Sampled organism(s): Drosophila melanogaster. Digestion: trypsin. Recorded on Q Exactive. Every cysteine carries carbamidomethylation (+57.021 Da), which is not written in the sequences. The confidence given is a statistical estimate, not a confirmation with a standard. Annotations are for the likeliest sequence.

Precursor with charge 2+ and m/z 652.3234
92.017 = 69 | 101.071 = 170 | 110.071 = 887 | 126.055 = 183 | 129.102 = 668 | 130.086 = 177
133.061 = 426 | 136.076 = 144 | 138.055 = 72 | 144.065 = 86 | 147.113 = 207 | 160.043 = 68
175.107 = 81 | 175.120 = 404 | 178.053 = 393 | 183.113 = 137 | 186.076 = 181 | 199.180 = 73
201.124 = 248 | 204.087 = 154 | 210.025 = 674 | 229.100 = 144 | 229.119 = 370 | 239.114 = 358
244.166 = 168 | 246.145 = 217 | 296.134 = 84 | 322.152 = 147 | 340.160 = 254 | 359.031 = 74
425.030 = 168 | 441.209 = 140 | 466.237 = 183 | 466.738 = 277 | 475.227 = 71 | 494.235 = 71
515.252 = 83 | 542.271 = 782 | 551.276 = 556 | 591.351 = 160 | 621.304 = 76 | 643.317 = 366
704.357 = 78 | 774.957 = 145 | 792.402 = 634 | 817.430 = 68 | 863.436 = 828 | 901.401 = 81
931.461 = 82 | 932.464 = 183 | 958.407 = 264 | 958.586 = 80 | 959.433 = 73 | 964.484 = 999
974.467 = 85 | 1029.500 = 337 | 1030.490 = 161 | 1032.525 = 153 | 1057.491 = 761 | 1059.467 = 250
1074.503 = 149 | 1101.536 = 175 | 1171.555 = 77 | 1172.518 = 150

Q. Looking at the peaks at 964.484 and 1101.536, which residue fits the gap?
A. The interval measures 137.052 and matches histidine (H), residue mass 137.059.

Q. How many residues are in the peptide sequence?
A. 12 residues in total.

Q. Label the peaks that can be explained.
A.
175.120 y1 +R
475.227 y4 +AND
792.402 y7 +GFL
863.436 y8 +A
964.484 y9 +T
1101.536 y10 +H
551.276 y10 2+
340.160 b3 +TTH
441.209 b4 +T
542.271 y10-H2O 2+
322.152 b3-H2O
494.235 b5-H2O
175.107 a2
643.317 p-H2O 2+
110.071 imm(H)

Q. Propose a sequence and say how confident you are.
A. TTHTAGFLANDR
Confidence: 99%

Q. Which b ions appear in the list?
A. b3 and b4.

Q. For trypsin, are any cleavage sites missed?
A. No missed sites.

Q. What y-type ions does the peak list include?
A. y1, y4, y7, y8, y9 and y10.